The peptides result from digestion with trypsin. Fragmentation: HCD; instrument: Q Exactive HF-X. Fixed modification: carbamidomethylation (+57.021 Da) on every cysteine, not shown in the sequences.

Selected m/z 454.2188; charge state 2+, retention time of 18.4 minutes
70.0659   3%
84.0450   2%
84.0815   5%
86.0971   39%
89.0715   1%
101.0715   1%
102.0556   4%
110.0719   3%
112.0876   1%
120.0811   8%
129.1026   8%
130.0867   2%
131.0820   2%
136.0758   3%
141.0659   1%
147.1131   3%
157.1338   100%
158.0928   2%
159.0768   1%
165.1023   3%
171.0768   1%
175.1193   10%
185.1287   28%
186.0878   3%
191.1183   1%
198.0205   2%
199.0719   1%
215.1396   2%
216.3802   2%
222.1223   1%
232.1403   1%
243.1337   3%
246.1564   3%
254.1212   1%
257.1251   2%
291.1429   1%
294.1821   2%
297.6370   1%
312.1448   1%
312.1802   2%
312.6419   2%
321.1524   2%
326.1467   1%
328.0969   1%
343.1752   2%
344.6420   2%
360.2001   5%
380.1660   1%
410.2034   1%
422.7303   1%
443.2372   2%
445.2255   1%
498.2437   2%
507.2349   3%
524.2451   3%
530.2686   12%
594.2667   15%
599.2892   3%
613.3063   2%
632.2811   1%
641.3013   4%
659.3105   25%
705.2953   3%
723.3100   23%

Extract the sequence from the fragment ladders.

The neutral mass calculated from the precursor m/z 454.2188 and charge 2+ is 906.423 Da.

Starting from water plus a proton (19.018), the y series reads from the C-terminus:
y1 175.1193: +156.1015 = R
y2 246.1564: +71.0371 = A
y3 360.2001: +114.0437 = N
y4 507.2349: +147.0348 = M(+15.99)
y5 594.2667: +87.0318 = S
y6 723.3100: +129.0433 = E
Delta (MH+ - last y): 184.12 = a gap (could be A + L/I, in either order)

These singly charged ions give only part of the sequence: [gap 184.12]ESM(+15.99)NAR.

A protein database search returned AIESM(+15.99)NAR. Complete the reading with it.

184.12 = AI (calculated 184.121)
Whole peptide: calculated 906.423 Da, measured 906.423.

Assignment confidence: secure, 99%
Assignments: 175.1193 y1 | 246.1564 y2 | 360.2001 y3 | 507.2349 y4 | 254.1212 y4²⁺ | 594.2667 y5 | 297.6370 y5²⁺ | 723.3100 y6 | 185.1287 b2 | 158.0928 y1-NH3 | 343.1752 y3-NH3 | 443.2372 y4-CH4SO | 222.1223 y4-CH4SO²⁺ | 530.2686 y5-CH4SO | 659.3105 y6-CH4SO | 705.2953 y6-H2O | 157.1338 a2 | 186.0878 internal-NA | 215.1396 internal-IE-CO | 243.1337 internal-IE | 84.0450 Imm-E-H2O | 86.0971 Imm-L/I | 102.0556 Imm-E | 112.0876 Imm-R-NH3